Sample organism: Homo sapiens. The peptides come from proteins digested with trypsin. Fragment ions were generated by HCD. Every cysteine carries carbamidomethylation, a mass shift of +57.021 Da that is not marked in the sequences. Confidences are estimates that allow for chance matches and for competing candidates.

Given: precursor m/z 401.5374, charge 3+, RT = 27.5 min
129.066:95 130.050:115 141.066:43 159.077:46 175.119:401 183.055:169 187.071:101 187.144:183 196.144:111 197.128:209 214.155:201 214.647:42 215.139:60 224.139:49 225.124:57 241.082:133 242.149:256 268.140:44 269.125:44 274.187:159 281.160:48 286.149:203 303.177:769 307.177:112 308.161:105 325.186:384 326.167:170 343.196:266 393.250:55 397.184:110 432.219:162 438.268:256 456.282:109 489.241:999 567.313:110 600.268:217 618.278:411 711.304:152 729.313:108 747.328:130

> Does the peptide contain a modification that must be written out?
No, none.

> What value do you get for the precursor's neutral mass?
Subtract 1.00728 from the m/z and multiply the result by 3: 1201.590 Da.

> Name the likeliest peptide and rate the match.
1) QITIEEGEQR, 99%

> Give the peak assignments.
EG-CO internal (159.08), y1 (175.12), EG internal (187.07), IT-CO internal (187.14), IT-H2O internal (197.13), a2 (214.16), IT internal (215.14), b2-H2O (224.14), b2-NH3 (225.12), b2 (242.15), y2-NH3 (286.15), y2 (303.18), b3-H2O (325.19), b3-NH3 (326.17), b3 (343.20), y3 (432.22), b4-H2O (438.27), b4 (456.28), y4 (489.24), b5-H2O (567.31), y5-H2O (600.27), y5 (618.28), y6-H2O (729.31), y6 (747.33)

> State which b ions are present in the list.
b2, b3 and b4.

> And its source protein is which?
Ras-related protein Rab-6B (RAB6B, Q9NRW1), residues 135 to 144.

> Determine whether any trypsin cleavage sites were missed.
None present.

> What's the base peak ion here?
m/z 489.241 is y4: the last 4 residues (GEQR), charge 1+.